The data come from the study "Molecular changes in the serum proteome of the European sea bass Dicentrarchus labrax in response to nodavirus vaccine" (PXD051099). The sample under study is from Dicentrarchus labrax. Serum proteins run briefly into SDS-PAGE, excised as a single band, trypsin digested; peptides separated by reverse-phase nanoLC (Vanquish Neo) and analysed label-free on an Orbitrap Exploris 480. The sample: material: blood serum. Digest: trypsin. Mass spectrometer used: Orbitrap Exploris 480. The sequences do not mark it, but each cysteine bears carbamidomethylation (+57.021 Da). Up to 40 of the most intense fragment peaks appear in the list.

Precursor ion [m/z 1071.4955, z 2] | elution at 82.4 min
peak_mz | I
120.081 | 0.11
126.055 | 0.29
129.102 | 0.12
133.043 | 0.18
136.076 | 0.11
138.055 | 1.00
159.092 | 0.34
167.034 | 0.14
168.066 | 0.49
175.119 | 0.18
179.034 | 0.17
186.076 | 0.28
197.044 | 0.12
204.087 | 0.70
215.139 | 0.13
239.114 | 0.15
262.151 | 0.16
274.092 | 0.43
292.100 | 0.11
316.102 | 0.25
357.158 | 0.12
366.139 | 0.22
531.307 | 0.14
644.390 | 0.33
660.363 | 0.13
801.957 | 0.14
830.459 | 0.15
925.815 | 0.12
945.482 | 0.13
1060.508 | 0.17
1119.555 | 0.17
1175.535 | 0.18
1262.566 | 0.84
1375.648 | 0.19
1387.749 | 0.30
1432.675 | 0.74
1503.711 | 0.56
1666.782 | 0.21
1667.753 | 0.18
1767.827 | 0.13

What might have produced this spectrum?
{"LTCTYAGISDDDADIGWIR": 0.99}

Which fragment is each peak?
ion	m/z
y11	1262.566
y13	1432.675
y14	1503.711
immonium W	159.092
y5	644.390
y15	1666.782
y12	1375.648
immonium C(cam)	133.043
y1	175.119
y10	1175.535
y9	1060.508
y7	830.459
y4	531.307
b2	215.139
y16	1767.827
y8	945.482
b3-18	357.158
immonium Y	136.076

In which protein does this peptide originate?
Ig-like domain-containing protein (A0A8C4F304), residues 75 to 93; the same sequence is also encoded elsewhere (other genes: 3).

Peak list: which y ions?
y1, y4, y5, y7, y8, y9, y10, y11, y12, y13, y14, y15 and y16.

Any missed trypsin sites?
No, none.

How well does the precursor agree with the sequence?
The expected m/z is 1071.4940, making the error +1.4 ppm.